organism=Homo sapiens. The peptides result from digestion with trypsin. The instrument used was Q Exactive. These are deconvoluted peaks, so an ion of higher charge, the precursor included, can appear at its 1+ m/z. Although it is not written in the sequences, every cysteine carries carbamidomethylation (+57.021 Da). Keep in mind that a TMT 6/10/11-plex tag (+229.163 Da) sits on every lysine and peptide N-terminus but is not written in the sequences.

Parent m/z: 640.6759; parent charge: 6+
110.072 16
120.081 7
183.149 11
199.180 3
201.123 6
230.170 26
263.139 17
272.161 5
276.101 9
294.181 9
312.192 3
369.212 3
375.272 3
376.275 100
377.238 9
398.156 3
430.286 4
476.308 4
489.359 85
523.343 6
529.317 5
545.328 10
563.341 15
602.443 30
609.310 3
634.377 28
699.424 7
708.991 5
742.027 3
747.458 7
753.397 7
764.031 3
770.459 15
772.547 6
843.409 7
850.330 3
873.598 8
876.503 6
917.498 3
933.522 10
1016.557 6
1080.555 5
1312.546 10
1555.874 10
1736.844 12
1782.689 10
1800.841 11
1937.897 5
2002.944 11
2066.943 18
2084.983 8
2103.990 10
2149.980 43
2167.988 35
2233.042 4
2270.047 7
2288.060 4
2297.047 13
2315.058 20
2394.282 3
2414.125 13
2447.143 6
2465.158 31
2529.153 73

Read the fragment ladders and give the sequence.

With a charge of 6+, the precursor at m/z 640.6759 amounts to 3838.012 Da as a neutral molecule.

From the C-terminus, the y series, with water plus one proton (19.018) as its origin:
y1 376.275: +357.257 = K(+229.16)
y2 489.359: +113.084 = L/I
y3 602.443: +113.084 = L/I
y5 772.547: +170.104 = a mass that would fit A + V, or G + L/I
y6 873.598: +101.051 = T
Step from the final y ion to the whole peptide (MH+): 2965.42 = a stretch that the mass alone does not identify

The b series is read from the N-terminus and starts from a proton (1.007):
b1 377.238: +376.231 = F with the terminal +229.16
b2 476.308: +99.070 = V
b3 563.341: +87.033 = S
b4 634.377: +71.036 = A
b5 747.458: +113.081 = L/I
b6 876.503: +129.045 = E
b7 933.522: +57.019 = G
b8 1080.555: +147.033 = M(+15.99)
b 1800.841: +720.286 = a stretch that the mass alone does not identify
b 1937.897: +137.056 = H
b 2066.943: +129.046 = E
b 2167.988: +101.045 = T
b 2315.058: +147.070 = F
b 2414.125: +99.067 = V
b 2529.153: +115.028 = D

From b 2529.153, y 873.598 and the neutral mass: 437.28 = a stretch that the mass alone does not identify

What the steps support is FVSALEGM[Oxidation][720.286]HETFVD[437.28]T[170.104]LLK; they leave the rest open. L stands for leucine or isoleucine, which have the same mass.

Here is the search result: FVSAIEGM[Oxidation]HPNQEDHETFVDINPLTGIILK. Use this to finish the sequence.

720.286 Da is HPNQED, whose residues add up to 720.283.
437.28 Da is INPL, whose residues add up to 437.264.
170.104 Da is GI, whose residues add up to 170.106.
Peptide mass: 3838.002 Da (calculated).

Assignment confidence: confident, 99%
Fragment assignments: 376.275 is y1, 489.359 is y2, 2529.153 is b20, 2149.980 is b17-H2O, 2167.988 is b17, 2465.158 is b20-CH4SO, 602.443 is y3, 634.377 is b4, 230.170 is cleaved tag, 2315.058 is b18, 2066.943 is b16, 110.072 is immonium H, 563.341 is b3, 2297.047 is b18-H2O, 2414.125 is b19, 1736.844 is b14-CH4SO, 2002.944 is b16-CH4SO, 1800.841 is b14, 933.522 is b7, 545.328 is b3-H2O, 2103.990 is b17-CH4SO, 377.238 is b1, 294.181 is int(PLT-H2O), 873.598 is y6, 120.081 is immonium F, 843.409 is b13^2+, 747.458 is b5, 772.547 is y5, 1016.557 is b8-CH4SO, 876.503 is b6, 1080.555 is b8, 272.161 is int(SAI), 1937.897 is b15, 476.308 is b2, 609.310 is b9^2+, 2394.282 is y19-NH3, 312.192 is int(PLT), 369.212 is int(PLTG)